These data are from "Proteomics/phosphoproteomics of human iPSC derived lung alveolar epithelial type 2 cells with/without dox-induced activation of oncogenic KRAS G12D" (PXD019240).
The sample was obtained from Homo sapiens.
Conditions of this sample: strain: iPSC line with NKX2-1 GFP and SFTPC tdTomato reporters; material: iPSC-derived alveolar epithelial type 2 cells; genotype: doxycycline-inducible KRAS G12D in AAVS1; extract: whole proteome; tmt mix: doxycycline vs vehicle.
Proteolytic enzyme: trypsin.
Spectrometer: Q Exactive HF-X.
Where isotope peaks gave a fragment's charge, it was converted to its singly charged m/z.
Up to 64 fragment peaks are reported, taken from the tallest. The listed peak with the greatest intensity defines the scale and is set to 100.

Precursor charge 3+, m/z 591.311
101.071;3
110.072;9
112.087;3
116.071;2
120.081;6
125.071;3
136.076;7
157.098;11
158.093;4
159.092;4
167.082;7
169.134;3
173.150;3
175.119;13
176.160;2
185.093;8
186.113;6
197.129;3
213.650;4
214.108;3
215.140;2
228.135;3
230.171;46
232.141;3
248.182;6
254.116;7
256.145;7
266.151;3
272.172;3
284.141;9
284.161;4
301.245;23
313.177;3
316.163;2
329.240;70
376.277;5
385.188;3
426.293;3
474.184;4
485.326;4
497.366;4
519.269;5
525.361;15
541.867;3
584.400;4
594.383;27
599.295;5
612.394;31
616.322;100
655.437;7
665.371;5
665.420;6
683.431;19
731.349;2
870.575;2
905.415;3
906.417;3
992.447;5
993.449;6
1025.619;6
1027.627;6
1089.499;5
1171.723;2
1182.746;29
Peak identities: 175.119 = y1+ +R; 232.141 = y2+ +G; 519.269 = y4+ +WT; 616.322 = y5+ +P; 731.349 = y6+ +D; 905.415 = y8+ +SS; 992.447 = y9+ +S; 1089.499 = y10+ +P; 329.240 = b1+ +[TMT6plex]-V; 426.293 = b2+ +P; 525.361 = b3+ +V; 612.394 = b4+ +S; 683.431 = b5+ +A; 158.093 = y1-NH3+; 316.163 = y3-NH3+; 599.295 = y5-NH3+; 594.383 = b4-H2O+; 665.420 = b5-H2O+; 301.245 = a1+; 497.366 = a3+; 584.400 = a4+; 655.437 = a5+; 157.098 = PS-CO internal; 167.082 = PS-H2O internal; 169.134 = PV-CO internal; 185.093 = PS internal; 197.129 = PV internal; 256.145 = PW-CO internal; 266.151 = PVS-H2O internal; 284.141 = PW internal; 284.161 = PVS internal; 385.188 = PWT internal; 474.184 = PSSSD internal; 112.087 = R-NH3 immonium; 159.092 = W immonium; 230.171 = intact tag
Peptide: [TMT6plex]-VPVSAPSSSDPWTGR
Certainty: 0.99
Formula: C75[13C]4H123N20[15N]O25
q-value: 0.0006
From protein: E3 ubiquitin-protein ligase CBL (CBL, P22681)
Protein positions: 598-612
Organism: Homo sapiens
Precursor neutral mass: 1770.911 Da
Stretches of unproven order: W12-T13